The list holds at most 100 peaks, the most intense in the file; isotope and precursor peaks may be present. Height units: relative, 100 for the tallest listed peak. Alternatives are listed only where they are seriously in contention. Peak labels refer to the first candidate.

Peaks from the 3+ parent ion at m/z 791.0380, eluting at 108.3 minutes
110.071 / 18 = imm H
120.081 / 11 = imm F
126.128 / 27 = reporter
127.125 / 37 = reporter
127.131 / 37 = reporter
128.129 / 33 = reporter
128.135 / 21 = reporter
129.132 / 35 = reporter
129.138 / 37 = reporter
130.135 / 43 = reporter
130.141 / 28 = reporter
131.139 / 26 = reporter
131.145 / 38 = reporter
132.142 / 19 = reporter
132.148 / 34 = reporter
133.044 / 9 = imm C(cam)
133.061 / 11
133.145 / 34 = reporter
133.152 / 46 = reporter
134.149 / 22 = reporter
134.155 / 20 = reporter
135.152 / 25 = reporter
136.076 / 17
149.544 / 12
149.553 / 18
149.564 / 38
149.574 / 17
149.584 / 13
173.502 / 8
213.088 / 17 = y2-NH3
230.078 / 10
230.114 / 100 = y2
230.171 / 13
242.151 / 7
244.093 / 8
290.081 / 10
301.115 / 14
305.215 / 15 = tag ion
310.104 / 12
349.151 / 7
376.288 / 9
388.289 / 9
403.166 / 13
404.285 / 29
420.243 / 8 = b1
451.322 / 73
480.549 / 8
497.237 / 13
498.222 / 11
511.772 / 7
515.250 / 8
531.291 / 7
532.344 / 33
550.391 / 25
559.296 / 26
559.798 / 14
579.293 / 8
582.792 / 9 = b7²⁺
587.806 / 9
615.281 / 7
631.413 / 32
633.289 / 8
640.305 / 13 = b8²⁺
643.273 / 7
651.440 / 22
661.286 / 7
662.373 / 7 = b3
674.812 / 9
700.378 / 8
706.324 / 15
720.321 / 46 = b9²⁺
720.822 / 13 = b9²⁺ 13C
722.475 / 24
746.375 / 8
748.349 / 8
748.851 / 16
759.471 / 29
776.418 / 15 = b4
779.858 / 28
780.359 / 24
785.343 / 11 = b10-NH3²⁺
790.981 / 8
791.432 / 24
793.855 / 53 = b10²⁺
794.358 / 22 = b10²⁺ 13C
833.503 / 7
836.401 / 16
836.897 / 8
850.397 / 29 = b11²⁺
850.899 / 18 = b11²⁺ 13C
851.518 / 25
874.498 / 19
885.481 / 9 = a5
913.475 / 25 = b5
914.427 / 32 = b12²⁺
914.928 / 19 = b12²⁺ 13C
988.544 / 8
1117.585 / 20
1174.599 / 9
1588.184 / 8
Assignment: [+304.2071]-DLENHHNDC[+57.0215]FIQLSNPN [high, 99%]
Mods: a TMTpro tag on the N-terminus and carbamidomethylation on C9 | Chemical formula: C94[13C]7H152N28[15N]2O34S | Theoretical neutral mass: 2370.0983 Da | Bonds covered: 11 of 16 | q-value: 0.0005 | Species: Mus musculus | Observed mass: 2370.092 Da

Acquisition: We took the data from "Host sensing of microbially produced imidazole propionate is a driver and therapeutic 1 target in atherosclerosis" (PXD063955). The sample was taken from Mus musculus. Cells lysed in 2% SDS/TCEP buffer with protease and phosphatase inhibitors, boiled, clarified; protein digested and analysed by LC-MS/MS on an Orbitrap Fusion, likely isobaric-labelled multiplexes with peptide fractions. Digestion of the proteins employed trypsin. Spectra were acquired by HCD fragmentation; the instrument was Orbitrap Fusion.